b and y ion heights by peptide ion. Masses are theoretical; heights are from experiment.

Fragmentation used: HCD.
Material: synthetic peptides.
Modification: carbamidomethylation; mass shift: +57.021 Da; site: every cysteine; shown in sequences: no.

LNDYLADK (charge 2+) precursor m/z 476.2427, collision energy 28
147.113 79 y1+
228.134 27 b2+
262.140 18 y2+
333.177 37 y3+
343.161 13 b3+
446.261 24 y4+
609.324 23 y5+
724.351 100 y6+
838.394 84 y7+

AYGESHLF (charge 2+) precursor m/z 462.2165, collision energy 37
166.086 100 y1+
235.108 30 b2+
279.170 14 y2+
292.129 10 b3+
416.229 51 y3+
503.261 34 y4+
632.304 8 y5+
689.325 88 y6+
852.389 8 y7+

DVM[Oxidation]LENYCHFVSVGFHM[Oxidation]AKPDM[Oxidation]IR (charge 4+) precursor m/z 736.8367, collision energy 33
175.119 19 y1+
215.103 68 b2+
362.138 100 b3+
435.238 19 y3+
475.222 9 b4+
497.246 10 y8++
565.776 23 y9++
635.315 6 y16+++
647.318 64 y5+
667.821 39 y11++
760.871 31 y13++
775.413 24 y6+
781.027 21 y19+++
810.405 40 y14++
824.042 30 y20+++
846.450 31 y7+
861.736 22 y21+++
883.939 18 y15++
910.748 12 y22+++
952.469 17 y16++
993.486 9 y8+
1032.484 11 y17++

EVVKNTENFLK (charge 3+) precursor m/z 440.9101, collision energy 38
147.113 100 y1+
229.118 11 b2+
260.197 62 y2+
407.265 28 y3+
521.308 49 y4+
650.351 17 y5+
751.398 21 y6+
865.441 42 y7+

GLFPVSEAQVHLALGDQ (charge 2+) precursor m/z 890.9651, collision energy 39
147.076 100 y1+
171.113 74 b2+
262.103 45 y2+
318.181 32 b3+
319.125 32 y3+
415.234 14 b4+
432.209 29 y4+
503.246 21 y5+
514.302 3 b5+
583.304 6 b11++
616.330 10 y6+
730.377 2 b7+
732.378 3 y14++
753.389 66 y7+
852.457 13 y8+
862.454 7 y16++
980.516 5 y9+
1028.541 2 b10+
1051.553 12 y10+
1165.600 3 b11+
1180.596 7 y11+
1267.628 29 y12+
1278.684 2 b12+
1349.721 3 b13+
1366.696 9 y13+
1463.749 14 y14+

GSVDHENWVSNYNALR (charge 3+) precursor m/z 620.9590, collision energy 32
145.061 2 b2+
175.119 9 y1+
288.203 3 y2+
318.677 1 y5++
359.156 1 b4+
359.240 7 y3+
375.698 1 y6++
419.214 1 y7++
463.194 7 b8++
473.283 21 y4+
496.215 3 b5+
512.728 1 b9++
556.244 1 b10++
613.265 1 b11++
625.258 6 b6+
636.346 22 y5+
694.797 1 b12++
739.301 19 b7+
750.389 20 y6+
837.421 100 y7+
858.908 1 y14++
925.380 34 b8+
936.490 7 y8+
1024.448 5 b9+
1111.480 1 b10+
1225.523 1 b11+